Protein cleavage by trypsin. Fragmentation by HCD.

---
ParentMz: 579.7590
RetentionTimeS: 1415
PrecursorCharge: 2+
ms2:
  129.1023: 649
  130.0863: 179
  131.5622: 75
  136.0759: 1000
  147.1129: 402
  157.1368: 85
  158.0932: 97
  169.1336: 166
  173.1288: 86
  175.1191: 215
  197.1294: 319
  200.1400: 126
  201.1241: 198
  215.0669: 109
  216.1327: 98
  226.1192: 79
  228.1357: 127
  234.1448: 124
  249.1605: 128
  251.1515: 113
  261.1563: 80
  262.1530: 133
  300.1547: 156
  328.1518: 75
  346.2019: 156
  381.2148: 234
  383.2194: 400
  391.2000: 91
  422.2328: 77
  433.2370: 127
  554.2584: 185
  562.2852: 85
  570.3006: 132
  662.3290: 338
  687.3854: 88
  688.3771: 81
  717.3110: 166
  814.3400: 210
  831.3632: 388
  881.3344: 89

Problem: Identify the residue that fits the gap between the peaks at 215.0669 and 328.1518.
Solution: The match is leucine or isoleucine (L/I): gap 113.0849, residue mass 113.0841.

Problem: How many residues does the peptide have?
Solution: Its length is 9 residues.

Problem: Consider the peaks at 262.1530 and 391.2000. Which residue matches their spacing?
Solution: They sit 129.0470 apart, and that matches glutamate (E) (residue mass 129.0426).

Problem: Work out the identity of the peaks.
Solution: 136.0759 -> immonium Y; 158.0932 -> y1-NH3; 175.1191 -> y1; 215.0669 -> b2; 262.1530 -> y2; 300.1547 -> a3; 328.1518 -> b3; 391.2000 -> y3; 554.2584 -> y4; 717.3110 -> y5; 814.3400 -> y6-NH3; 831.3632 -> y6

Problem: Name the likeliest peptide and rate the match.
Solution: [Acetyl]-GDINYYESR (near certain, 99%)

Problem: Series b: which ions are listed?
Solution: b2 and b3.

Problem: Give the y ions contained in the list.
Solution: y1, y2, y3, y4, y5 and y6.

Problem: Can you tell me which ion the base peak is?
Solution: m/z 136.0759 is immonium Y: the immonium ion of tyrosine.